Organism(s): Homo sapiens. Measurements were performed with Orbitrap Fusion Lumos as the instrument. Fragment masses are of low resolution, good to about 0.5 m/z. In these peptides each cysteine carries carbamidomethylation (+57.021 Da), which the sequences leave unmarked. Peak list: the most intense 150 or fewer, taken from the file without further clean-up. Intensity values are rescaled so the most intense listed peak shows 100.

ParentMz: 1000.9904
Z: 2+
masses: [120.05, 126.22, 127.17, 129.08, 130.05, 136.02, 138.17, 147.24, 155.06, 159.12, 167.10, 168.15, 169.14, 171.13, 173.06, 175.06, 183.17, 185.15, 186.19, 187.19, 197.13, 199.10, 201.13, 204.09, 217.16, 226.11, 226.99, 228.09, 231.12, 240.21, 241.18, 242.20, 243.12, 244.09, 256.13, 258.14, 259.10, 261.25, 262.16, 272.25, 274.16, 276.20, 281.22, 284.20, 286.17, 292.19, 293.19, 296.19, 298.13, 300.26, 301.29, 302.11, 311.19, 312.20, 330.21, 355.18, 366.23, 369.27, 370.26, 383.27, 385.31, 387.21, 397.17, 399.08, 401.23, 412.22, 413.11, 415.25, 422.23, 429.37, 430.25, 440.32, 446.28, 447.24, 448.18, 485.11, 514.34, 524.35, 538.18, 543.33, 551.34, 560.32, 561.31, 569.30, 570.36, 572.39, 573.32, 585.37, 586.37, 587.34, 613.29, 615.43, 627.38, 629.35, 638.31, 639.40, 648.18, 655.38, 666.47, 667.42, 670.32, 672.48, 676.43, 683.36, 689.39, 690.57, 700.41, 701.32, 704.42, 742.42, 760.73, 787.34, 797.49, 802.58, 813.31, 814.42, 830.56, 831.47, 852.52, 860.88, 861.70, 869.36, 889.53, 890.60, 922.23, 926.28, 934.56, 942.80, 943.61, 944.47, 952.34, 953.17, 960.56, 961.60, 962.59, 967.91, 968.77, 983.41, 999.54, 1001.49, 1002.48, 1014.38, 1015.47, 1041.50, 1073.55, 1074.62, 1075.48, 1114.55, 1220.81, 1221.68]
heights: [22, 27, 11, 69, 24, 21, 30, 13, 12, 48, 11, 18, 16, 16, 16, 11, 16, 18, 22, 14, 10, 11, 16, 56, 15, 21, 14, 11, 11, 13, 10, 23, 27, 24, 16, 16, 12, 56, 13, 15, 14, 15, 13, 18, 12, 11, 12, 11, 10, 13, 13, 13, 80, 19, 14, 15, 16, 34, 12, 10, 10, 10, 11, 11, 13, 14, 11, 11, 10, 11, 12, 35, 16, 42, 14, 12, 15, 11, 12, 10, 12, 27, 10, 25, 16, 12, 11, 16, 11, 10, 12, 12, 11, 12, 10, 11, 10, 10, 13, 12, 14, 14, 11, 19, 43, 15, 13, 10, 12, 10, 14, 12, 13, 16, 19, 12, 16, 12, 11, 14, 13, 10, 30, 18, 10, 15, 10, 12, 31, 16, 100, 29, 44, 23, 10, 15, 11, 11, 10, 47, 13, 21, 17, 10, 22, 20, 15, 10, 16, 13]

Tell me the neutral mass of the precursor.
The neutral mass is 1999.966 Da, from (m/z − 1.00728) × 2.

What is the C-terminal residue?
Lysine (K).

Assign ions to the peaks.
952.34 -> parent-H3PO4++ | 311.19 -> b3-H3PO4 | 129.08 -> y1-H2O | 261.25 -> y2 | 159.12 -> Imm-W | 960.56 -> y8 | 689.39 -> y5 | 447.24 -> y3 | 440.32 -> b4-H3PO4 | 889.53 -> y7 | 560.32 -> y4 | 243.12 -> y2-H2O | 569.30 -> b5-H3PO4 | 961.60 -> y8 13C | 1073.55 -> y9 | 120.05 -> Imm-F | 683.36 -> b6-H3PO4 | 890.60 -> y7 13C | 183.17 -> b2-H3PO4 | 690.57 -> y5 13C | 448.18 -> y3 13C | 538.18 -> b4 | 430.25 -> y3-NH3 | 543.33 -> y4-NH3 | 561.31 -> y4 13C | 1041.50 -> b8

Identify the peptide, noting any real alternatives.
S(+79.97)LKEENFIASIELWNK (prob. 99%)

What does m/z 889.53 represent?
The peak at m/z 889.53 belongs to y7, i.e. the last 7 residues (SIELWNK), charge 1+.

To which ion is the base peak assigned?
For m/z 952.34, the assignment is parent-H3PO4++: the whole peptide after loss of phosphoric acid.

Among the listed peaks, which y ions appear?
y2, y3, y4, y5, y7, y8 and y9.